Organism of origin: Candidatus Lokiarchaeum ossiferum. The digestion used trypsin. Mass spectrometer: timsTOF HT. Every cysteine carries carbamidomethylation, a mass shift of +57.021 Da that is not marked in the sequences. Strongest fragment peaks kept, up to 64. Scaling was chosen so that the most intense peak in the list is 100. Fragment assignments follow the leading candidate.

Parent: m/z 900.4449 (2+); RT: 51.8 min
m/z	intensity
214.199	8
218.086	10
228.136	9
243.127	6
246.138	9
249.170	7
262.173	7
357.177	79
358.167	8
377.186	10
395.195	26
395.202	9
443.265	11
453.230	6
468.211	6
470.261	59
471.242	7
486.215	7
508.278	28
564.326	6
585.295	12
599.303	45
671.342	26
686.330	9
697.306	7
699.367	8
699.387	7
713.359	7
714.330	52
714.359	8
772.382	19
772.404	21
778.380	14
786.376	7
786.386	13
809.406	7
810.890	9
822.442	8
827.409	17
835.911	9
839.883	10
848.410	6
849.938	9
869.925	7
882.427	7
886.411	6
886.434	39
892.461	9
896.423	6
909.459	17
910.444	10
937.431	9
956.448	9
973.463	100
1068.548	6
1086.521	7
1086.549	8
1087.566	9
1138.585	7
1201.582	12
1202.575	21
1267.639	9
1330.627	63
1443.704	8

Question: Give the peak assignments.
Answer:
m/z 228.136: internal-VQ
m/z 357.177: b_3
m/z 377.186: y_3-H2O
m/z 395.195: y_3
m/z 453.230: b_4-NH3
m/z 470.261: b_4
m/z 471.242: internal-IEDI
m/z 508.278: y_4
m/z 599.303: b_5
m/z 671.342: y_5
m/z 686.330: a_6
m/z 697.306: b_6-NH3
m/z 713.359: y_12-H2O(2+)
m/z 714.330: b_6
m/z 772.382: y_6
m/z 786.386: y_13(2+)
m/z 809.406: b_7-H2O
m/z 827.409: b_7
m/z 835.911: y_14(2+)
m/z 886.434: y_7
m/z 956.448: y_8-NH3
m/z 973.463: y_8
m/z 1068.548: y_9-H2O
m/z 1086.549: y_9
m/z 1201.582: y_10
m/z 1330.627: y_11
m/z 1443.704: y_12

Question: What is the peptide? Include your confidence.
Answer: (+42.01)-SVQIEDISNTYIM(+15.99)TK - secure, 99%

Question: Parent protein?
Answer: DZANK-type domain-containing protein (NEF87_000704, A0ABY6HPD2), residues 2 to 16.